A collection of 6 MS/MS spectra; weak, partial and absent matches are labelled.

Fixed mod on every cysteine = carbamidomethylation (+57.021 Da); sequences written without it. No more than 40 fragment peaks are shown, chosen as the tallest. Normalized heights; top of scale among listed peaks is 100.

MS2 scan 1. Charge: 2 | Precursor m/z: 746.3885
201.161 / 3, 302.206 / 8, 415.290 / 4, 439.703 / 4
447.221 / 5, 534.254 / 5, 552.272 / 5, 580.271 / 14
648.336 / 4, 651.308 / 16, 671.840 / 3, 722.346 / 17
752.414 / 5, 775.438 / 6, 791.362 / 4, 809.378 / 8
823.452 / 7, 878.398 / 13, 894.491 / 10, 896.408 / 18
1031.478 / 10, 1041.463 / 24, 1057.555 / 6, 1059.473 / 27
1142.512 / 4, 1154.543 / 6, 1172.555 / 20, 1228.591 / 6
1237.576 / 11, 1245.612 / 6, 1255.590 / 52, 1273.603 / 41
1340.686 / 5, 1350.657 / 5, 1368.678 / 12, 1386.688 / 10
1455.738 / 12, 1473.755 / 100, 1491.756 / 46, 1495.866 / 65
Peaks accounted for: none
Possible identities: no reliable match

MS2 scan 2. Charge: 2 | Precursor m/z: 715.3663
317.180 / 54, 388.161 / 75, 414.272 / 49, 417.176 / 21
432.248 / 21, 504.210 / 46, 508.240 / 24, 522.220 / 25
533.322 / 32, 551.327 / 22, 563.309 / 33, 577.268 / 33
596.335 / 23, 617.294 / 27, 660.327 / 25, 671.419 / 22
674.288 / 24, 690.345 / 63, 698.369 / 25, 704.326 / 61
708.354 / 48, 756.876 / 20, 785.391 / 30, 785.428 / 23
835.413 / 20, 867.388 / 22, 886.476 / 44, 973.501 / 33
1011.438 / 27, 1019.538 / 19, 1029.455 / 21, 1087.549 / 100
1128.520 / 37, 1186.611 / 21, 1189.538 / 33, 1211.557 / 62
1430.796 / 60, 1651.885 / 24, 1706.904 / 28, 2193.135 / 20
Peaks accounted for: none
Possible identities: no peptide assigned

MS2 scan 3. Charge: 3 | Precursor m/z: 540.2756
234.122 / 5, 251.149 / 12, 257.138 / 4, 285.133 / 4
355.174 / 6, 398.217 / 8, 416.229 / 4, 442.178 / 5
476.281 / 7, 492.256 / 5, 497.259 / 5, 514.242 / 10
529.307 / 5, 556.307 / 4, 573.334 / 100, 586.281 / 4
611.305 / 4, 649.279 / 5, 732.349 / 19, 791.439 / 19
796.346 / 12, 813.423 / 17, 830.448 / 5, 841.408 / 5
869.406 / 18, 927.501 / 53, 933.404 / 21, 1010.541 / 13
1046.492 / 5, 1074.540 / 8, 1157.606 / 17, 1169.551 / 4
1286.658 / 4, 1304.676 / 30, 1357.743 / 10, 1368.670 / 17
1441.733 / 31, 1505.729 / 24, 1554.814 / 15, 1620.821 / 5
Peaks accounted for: none
Possible identities: none found

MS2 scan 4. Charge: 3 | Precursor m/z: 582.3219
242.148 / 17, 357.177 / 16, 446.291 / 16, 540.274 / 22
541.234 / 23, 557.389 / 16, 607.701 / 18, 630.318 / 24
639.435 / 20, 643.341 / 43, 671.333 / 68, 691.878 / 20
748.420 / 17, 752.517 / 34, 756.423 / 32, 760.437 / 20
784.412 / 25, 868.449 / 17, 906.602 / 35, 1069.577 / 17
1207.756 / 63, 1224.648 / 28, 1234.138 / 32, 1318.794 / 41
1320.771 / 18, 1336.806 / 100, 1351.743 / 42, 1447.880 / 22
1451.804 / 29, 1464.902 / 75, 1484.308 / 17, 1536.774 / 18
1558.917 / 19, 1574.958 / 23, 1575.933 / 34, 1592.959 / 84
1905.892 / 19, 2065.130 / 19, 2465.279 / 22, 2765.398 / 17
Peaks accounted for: none
Possible identities: no peptide assigned

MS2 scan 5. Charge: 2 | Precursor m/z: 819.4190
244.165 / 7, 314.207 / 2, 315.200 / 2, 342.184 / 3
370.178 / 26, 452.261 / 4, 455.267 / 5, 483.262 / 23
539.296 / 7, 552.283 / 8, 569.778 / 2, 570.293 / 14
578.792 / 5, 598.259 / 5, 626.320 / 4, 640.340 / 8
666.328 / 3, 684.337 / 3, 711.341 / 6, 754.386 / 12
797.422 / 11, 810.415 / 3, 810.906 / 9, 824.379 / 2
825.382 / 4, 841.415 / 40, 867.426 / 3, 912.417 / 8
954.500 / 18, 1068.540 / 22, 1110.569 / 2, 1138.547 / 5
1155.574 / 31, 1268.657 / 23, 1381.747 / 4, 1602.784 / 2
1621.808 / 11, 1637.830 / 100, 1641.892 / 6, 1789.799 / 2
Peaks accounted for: none
Possible identities: no peptide assigned

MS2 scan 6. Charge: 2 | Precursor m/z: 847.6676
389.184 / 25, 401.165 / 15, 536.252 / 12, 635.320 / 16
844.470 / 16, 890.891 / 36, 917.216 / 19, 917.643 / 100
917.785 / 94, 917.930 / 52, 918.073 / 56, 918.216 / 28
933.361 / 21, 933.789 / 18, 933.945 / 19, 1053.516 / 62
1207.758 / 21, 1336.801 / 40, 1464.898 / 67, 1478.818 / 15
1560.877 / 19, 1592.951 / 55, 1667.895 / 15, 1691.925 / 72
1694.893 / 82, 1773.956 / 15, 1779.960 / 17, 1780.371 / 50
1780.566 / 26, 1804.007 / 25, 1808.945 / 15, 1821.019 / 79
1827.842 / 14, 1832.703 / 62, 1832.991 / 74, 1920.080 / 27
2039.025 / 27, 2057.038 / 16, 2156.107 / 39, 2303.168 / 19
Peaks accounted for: none
Possible identities: no peptide assigned

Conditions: Sample organism: Mus musculus. The peptides come from proteins digested with trypsin. The experiment used timsTOF Pro as its mass spectrometer. Fragment m/z values are singly charged equivalents where a charge could be assigned, and as recorded otherwise.